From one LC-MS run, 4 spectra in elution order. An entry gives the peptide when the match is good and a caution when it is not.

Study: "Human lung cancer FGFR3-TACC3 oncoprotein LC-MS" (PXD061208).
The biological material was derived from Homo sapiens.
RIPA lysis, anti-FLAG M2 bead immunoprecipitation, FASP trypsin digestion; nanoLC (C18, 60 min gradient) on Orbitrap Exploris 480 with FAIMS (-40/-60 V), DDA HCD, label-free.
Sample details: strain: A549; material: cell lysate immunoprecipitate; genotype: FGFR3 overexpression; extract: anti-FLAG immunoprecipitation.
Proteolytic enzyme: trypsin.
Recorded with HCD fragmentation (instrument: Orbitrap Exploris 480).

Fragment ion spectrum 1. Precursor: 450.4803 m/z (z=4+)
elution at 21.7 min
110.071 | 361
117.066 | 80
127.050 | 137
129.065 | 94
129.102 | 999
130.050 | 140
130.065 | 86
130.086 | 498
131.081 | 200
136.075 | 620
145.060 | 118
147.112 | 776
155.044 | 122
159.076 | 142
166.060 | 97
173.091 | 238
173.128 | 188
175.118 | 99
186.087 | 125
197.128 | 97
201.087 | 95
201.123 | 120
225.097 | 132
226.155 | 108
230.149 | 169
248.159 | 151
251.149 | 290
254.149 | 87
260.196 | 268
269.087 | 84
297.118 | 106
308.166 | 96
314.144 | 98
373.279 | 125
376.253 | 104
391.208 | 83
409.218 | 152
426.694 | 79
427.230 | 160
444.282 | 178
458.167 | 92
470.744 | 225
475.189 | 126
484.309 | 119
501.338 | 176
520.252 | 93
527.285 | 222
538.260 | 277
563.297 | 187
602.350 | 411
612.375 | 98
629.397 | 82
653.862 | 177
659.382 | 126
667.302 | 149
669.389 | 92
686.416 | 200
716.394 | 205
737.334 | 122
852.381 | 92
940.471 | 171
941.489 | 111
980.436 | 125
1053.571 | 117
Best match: ASGNYAT(-18.01)VISHNPETKK, 75% / AS(-18.01)GNYATVISHNPETKK, 5%
Localization is not certain.
Peak labels, taking the likeliest candidate:
m/z 147.112: y1 +K
m/z 376.253: y3 +TK
m/z 602.350: y5 +PE
m/z 716.394: y6 +N
m/z 427.230: y7^2+ +H
m/z 940.471: y8 +S
m/z 470.744: y8^2+
m/z 1053.571: y9 +I
m/z 527.285: y9^2+
m/z 653.862: y12^2+ +AT(-18.01)V
m/z 159.076: b2 +AS
m/z 129.102: y1-18
m/z 130.086: y1-17
m/z 475.189: b5-18
m/z 131.081: a2
m/z 254.149: int(AT(-18.01)V)
m/z 110.071: immonium H
m/z 136.075: immonium Y

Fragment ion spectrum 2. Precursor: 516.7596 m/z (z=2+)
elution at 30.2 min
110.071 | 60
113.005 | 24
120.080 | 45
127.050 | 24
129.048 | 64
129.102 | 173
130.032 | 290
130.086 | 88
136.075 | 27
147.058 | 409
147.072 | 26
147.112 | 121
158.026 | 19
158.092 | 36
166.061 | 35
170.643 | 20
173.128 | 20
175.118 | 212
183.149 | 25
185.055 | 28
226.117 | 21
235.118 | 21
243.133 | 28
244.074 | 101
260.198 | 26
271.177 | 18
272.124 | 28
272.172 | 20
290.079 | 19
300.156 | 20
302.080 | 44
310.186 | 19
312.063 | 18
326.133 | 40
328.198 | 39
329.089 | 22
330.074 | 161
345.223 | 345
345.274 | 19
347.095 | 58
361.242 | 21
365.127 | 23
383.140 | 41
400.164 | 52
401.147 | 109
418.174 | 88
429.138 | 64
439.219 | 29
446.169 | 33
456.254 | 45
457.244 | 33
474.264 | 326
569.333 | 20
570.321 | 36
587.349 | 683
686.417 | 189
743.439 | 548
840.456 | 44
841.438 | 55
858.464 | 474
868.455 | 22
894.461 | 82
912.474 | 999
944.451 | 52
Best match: C[+71.0371]N[+0.9840]GVLEGIR, 90%
Peak labels:
m/z 175.118: y1 +R
m/z 345.223: y3 +GI
m/z 474.264: y4 +E
m/z 587.349: y5 +L
m/z 686.417: y6 +V
m/z 743.439: y7 +G
m/z 858.464: y8 +N[+0.9840]
m/z 290.079: b2 +C[+71.0371]N[+0.9840]
m/z 446.169: b4 +GV
m/z 158.092: y1-17
m/z 271.177: y2-17
m/z 328.198: y3-17
m/z 456.254: y4-18
m/z 569.333: y5-18
m/z 570.321: y5-17
m/z 840.456: y8-18
m/z 841.438: y8-17
m/z 329.089: b3-18
m/z 330.074: b3-17
m/z 429.138: b4-17
m/z 147.058: a1
m/z 418.174: a4
m/z 243.133: int(LE)
m/z 272.124: int(N[+0.9840]GV)
m/z 300.156: int(LEG)

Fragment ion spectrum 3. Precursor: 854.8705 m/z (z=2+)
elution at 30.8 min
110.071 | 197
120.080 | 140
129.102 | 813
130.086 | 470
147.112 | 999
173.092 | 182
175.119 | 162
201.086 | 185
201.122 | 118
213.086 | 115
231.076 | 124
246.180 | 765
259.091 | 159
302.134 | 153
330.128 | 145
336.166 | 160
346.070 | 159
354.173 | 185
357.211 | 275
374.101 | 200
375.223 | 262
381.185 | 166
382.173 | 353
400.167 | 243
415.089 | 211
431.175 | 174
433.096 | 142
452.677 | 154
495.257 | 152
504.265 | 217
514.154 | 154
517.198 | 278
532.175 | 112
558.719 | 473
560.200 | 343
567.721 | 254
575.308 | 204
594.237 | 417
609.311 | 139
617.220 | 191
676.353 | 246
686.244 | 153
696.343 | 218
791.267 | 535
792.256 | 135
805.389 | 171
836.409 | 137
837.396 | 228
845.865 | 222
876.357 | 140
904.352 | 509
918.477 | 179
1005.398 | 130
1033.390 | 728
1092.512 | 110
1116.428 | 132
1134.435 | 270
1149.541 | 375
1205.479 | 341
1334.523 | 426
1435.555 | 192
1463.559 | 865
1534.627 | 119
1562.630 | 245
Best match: M[+15.9949]ED[-18.0106]SVGC[+71.0371]LETAEEVK, 20% / M[+15.9949]E[-18.0106]DSVGC[+71.0371]LETAEEVK, 15%
Localization is not certain.
Peak labels, taking the likeliest candidate:
m/z 147.112: y1 +K
m/z 246.180: y2 +V
m/z 375.223: y3 +E
m/z 504.265: y4 +E
m/z 676.353: y6 +TA
m/z 805.389: y7 +E
m/z 918.477: y8 +L
m/z 1092.512: y9 +C[+71.0371]
m/z 1149.541: y10 +G
m/z 374.101: b3 +M[+15.9949]ED[-18.0106]
m/z 560.200: b5 +SV
m/z 617.220: b6 +G
m/z 791.267: b7 +C[+71.0371]
m/z 904.352: b8 +L
m/z 1033.390: b9 +E
m/z 1134.435: b10 +T
m/z 1205.479: b11 +A
m/z 1334.523: b12 +E
m/z 1463.559: b13 +E
m/z 1562.630: b14 +V
m/z 129.102: y1-18
m/z 130.086: y1-17
m/z 357.211: y3-18
m/z 213.086: b2-64
m/z 1116.428: b10-18
m/z 876.357: a8
m/z 1005.398: a9
m/z 1534.627: a14
m/z 845.865: prec-18^2+
m/z 173.092: int(TA)
m/z 201.086: int(AE)
m/z 259.091: int(EE)
m/z 302.134: int(ETA)
m/z 330.128: int(AEE)
m/z 431.175: int(ETAE)

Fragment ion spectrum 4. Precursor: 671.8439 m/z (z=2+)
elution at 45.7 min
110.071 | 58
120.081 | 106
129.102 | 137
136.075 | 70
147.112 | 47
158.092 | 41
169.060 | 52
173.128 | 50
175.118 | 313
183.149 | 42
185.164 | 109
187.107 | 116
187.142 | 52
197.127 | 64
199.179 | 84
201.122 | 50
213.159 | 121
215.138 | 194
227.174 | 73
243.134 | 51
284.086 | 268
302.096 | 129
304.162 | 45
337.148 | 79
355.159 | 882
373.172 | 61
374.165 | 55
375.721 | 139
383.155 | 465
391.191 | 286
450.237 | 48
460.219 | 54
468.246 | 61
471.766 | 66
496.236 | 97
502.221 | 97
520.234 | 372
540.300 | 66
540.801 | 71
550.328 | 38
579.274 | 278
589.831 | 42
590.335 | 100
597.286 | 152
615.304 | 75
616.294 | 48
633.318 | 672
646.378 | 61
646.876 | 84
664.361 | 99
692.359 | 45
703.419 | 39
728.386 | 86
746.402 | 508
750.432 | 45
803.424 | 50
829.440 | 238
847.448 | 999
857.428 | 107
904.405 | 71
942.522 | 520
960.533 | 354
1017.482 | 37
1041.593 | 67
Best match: EGDVLT(-18.01)LLESER, 80%
Peak labels:
m/z 175.118: y1 +R
m/z 304.162: y2 +E
m/z 391.191: y3 +S
m/z 520.234: y4 +E
m/z 633.318: y5 +L
m/z 746.402: y6 +L
m/z 829.440: y7 +T(-18.01)
m/z 942.522: y8 +L
m/z 471.766: y8^2+
m/z 1041.593: y9 +V
m/z 302.096: b3 +EGD
m/z 597.286: b6 +VLT(-18.01)
m/z 158.092: y1-17
m/z 374.165: y3-17
m/z 502.221: y4-18
m/z 615.304: y5-18
m/z 616.294: y5-17
m/z 728.386: y6-18
m/z 169.060: b2-18
m/z 284.086: b3-18
m/z 383.155: b4-18
m/z 496.236: b5-18
m/z 579.274: b6-18
m/z 692.359: b7-18
m/z 185.164: int(VL-28)
m/z 197.127: int(LT(-18.01))
m/z 199.179: int(LL-28)
m/z 213.159: int(VL)
m/z 215.138: int(LE-28)
m/z 227.174: int(LL)
m/z 243.134: int(LE)